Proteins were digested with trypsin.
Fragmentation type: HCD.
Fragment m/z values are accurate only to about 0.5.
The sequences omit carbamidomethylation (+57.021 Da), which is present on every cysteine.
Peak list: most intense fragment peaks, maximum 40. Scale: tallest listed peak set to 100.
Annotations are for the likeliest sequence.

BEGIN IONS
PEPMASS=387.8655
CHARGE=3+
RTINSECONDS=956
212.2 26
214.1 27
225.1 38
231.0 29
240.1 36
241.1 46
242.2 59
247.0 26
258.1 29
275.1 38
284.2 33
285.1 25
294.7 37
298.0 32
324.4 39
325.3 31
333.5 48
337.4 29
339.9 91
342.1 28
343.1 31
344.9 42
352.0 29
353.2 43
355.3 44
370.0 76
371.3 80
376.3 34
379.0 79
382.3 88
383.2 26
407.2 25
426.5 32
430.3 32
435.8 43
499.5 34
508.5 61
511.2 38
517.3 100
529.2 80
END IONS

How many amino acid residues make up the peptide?
It has 10 residues.

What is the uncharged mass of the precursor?
Result 1160.575 Da; calc: (m/z − 1.00728) × 3.

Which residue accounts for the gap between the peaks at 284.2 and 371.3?
A difference of 87.1 is observed; it matches serine (S), residue mass 87.0.

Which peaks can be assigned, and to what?
b5^3: 212.2
b6^3: 231.0
y2: 284.2
y3: 371.3
y7^2: 407.2
y8^2: 435.8
b9^2: 508.5
y9^2: 517.3
y5: 529.2

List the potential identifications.
* KYGFHGTSHK	0.99

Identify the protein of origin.
Acetate kinase (ackA, P37877), residues 174 to 183.